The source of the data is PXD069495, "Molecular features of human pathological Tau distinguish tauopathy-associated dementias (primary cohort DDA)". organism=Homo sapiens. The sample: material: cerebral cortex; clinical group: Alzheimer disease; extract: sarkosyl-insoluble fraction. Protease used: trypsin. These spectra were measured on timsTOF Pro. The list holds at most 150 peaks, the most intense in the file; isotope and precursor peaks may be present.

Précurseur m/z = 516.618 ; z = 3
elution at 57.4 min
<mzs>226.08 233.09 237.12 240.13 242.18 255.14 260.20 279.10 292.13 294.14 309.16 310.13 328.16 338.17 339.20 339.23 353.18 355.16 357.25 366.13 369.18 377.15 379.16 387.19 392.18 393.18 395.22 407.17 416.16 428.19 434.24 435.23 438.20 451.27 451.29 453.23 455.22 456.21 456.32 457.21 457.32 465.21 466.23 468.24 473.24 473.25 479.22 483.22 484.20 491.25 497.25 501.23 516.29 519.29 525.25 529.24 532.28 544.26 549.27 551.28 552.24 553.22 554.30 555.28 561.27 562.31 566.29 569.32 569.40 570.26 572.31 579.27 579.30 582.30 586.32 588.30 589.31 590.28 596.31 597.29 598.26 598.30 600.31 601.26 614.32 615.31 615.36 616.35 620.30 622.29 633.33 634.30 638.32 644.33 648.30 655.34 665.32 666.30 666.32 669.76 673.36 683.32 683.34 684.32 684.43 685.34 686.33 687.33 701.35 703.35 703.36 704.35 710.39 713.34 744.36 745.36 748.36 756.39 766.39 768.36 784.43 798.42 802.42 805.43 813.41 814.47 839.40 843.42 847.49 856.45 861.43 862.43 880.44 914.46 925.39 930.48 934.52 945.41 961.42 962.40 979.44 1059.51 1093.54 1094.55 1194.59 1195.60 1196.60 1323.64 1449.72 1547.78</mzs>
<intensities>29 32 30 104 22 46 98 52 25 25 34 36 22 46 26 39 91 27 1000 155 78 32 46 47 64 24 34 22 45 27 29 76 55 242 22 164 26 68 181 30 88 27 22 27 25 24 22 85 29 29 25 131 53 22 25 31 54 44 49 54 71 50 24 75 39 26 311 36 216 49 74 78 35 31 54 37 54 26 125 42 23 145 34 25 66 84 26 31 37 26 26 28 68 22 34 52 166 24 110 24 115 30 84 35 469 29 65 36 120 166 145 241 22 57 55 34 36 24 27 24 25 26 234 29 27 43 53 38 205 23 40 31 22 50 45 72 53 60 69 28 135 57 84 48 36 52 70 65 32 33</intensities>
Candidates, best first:
1. EKENLSYDLVPLK, probability 99%
Elemental formula: C70H114N16O23 | Calculated mass: 1546.8243 Da | Explained intensity: 38% | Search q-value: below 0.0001 | Protein match: Heat shock protein 105 kDa (HSPH1, Q92598) | Location: 83-95 | Protein's organism: Homo sapiens | Observed mass: 1546.832 Da | Order not shown by the fragments: E1-E3, L12-K13
Annotated peaks:
- 260.20: y2
- 357.25: y3
- 456.32: y4
- 569.40: y5
- 684.43: y6
- 847.49: y7
- 934.52: y8
- 387.19: b3
- 501.23: b4
- 614.32: b5
- 701.35: b6
- 979.44: b8
- 596.31: b10²⁺
- 572.31: y10-H2O²⁺
- 240.13: b2-H2O
- 369.18: b3-H2O
- 483.22: b4-H2O
- 484.20: b4-NH3
- 597.29: b5-NH3
- 683.34: b6-H2O
- 684.32: b6-NH3
- 961.42: b8-H2O
- 962.40: b8-NH3
- 473.24: a4
- 586.32: a5
- 366.13: int. SYD
- 392.18: int. YDL
- 491.25: int. YDLV
- 457.32: y4 isotope